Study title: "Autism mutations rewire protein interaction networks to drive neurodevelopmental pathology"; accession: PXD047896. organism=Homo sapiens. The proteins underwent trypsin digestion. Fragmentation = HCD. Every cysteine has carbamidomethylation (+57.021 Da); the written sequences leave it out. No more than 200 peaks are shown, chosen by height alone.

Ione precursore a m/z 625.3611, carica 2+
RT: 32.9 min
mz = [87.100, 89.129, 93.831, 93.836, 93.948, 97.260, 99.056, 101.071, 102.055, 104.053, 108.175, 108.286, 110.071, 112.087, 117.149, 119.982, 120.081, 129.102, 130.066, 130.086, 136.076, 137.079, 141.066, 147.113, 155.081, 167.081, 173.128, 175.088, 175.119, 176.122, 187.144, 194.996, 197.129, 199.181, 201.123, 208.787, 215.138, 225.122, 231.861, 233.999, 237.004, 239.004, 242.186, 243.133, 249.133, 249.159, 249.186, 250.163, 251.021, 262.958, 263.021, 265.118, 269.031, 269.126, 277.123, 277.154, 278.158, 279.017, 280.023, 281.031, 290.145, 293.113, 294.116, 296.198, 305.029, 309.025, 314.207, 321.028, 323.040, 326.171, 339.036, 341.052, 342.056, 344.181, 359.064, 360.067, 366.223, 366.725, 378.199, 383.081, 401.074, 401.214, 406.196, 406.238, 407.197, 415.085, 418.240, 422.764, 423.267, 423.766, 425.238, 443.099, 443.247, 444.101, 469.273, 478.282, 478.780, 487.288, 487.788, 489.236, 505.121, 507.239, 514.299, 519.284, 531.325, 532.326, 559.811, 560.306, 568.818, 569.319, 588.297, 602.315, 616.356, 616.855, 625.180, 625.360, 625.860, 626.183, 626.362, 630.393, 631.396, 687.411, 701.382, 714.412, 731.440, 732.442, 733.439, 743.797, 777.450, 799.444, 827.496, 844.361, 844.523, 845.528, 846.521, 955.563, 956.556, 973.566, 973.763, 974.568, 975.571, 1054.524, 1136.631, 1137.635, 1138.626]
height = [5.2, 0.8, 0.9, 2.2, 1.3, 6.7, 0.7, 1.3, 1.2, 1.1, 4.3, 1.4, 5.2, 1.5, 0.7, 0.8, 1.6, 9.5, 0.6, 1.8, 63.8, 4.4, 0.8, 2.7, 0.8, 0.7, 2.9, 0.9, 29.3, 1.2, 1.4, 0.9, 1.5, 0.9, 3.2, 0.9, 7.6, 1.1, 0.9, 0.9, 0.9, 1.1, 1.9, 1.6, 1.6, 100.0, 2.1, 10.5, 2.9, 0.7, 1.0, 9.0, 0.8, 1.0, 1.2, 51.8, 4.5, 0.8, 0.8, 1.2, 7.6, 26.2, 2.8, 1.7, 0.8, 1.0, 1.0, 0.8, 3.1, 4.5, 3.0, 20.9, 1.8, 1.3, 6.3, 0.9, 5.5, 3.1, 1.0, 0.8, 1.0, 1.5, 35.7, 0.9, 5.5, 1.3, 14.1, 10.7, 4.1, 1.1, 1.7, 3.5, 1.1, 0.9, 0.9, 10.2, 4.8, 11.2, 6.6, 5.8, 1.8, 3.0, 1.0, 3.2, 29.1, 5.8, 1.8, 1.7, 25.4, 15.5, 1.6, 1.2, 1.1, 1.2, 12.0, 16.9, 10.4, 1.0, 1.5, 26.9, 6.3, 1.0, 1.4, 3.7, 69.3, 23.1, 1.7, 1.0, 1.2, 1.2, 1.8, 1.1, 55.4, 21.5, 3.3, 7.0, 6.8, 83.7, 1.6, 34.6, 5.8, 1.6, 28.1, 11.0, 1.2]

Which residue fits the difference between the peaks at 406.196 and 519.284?
A residue mass of 113.084, that of leucine or isoleucine (L/I), matches the observed gap of 113.088.

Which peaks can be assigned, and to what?
175.119 = y1+; 290.145 = y2+; 418.240 = y3+; 531.325 = y4+; 630.393 = y5+; 731.440 = y6+; 366.223 = y6++; 844.523 = y7+; 422.764 = y7++; 973.566 = y8+; 487.288 = y8++; 1136.631 = y9+; 568.818 = y9++; 277.154 = b2+; 406.196 = b3+; 519.284 = b4+; 401.214 = y3-NH3+; 514.299 = y4-NH3+; 714.412 = y6-NH3+; 827.496 = y7-NH3+; 955.563 = y8-H2O+; 478.282 = y8-H2O++; 559.811 = y9-H2O++; 560.306 = y9-NH3++; 602.315 = b5-H2O+; 701.382 = b6-H2O+; 249.159 = a2+; 378.199 = a3+; 616.356 = prec-H2O++; 625.360 = prec++; 173.128 = internal-TV-CO; 187.144 = internal-LT-CO; 197.129 = internal-LT-H2O; 201.123 = internal-TV; 215.138 = internal-LT; 225.122 = internal-EL-H2O; 242.186 = internal-LK; 243.133 = internal-EL; 265.118 = internal-YE-CO; 293.113 = internal-YE; 296.198 = internal-LTV-H2O; 314.207 = internal-LTV; 326.171 = internal-ELT-H2O; 344.181 = internal-ELT; 443.247 = internal-ELTV; 102.055 = imm(E); 112.087 = imm(R-NH3); 136.076 = imm(Y); 137.079 = imm(Y) M+1; 176.122 = y1+ M+1; 250.163 = a2+ M+1; 278.158 = b2+ M+1; 294.116 = internal-YE M+1; 366.725 = y6++ M+1; 407.197 = b3+ M+1; 423.267 = y7++ M+1; 423.766 = y7++ M+2; 478.780 = y8-H2O++ M+1; 487.788 = y8++ M+1; 532.326 = y4+ M+1; 569.319 = y9++ M+1; 616.855 = prec-H2O++ M+1; 625.860 = prec++ M+1; 626.362 = prec++ M+2; 631.396 = y5+ M+1; 732.442 = y6+ M+1; 733.439 = y6+ M+2; 845.528 = y7+ M+1; 974.568 = y8+ M+1; 975.571 = y8+ M+2; 1137.635 = y9+ M+1

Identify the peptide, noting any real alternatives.
IYELTVLKDR, probability 0.99

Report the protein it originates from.
CUGBP Elav-like family member 4 (CELF4, Q9BZC1), residues 80 to 89 (other genes whose proteins hold it: 1).

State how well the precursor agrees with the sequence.
We calculate m/z 625.3612, so the error is -0.1 ppm.